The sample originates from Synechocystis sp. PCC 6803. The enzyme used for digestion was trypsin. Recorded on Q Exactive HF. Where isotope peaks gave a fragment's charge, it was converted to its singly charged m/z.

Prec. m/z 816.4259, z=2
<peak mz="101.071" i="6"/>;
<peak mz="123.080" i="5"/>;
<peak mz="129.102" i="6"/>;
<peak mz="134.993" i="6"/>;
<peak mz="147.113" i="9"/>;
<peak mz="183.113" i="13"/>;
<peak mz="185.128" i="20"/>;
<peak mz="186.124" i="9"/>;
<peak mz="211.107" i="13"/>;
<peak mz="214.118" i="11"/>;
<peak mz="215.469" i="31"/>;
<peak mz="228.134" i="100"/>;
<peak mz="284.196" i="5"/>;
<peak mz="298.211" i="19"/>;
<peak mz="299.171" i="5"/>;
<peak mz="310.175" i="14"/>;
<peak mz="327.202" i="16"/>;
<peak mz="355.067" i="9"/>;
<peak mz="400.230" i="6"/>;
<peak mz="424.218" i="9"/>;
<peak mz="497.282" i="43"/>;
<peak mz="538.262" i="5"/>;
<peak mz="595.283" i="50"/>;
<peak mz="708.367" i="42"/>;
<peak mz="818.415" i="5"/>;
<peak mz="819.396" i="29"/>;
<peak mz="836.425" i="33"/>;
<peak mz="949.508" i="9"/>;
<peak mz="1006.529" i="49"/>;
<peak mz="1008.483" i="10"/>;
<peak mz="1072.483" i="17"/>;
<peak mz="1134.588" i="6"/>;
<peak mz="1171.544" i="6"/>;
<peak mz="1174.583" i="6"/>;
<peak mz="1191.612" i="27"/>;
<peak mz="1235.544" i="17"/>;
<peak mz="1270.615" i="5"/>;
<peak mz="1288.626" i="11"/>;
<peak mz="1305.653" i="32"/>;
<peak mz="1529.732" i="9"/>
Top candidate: LNVNGQGIQLGNNYK - 0.99
PTMs: none; Molecular formula: C70H114N22O23; Monoisotopic mass: 1630.8427 Da; Precursor error: -3.4 ppm; Share of listed intensity explained: 69%; Bonds covered: 13 of 14; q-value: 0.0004; Source protein: Nitrate/nitrite binding protein NrtA (nrtA, P73452); Protein positions: 150-164; Order not fixed by the main ion series: L1-N2
Labelled peaks:
Imm-Q 101.071
y1-H2O 129.102
y1 147.113
internal NV-CO 186.124
b2-NH3 211.107
internal NV 214.118
b2 228.134
internal QGI 299.171
y2 310.175
b3 327.202
y3 424.218
y4 538.262
y5 595.283
y6 708.367
y7-NH3 819.396
y7 836.425
y8 949.508
y9 1006.529
y10 1134.588
y11-NH3 1174.583
y11 1191.612
y12-NH3 1288.626
y12 1305.653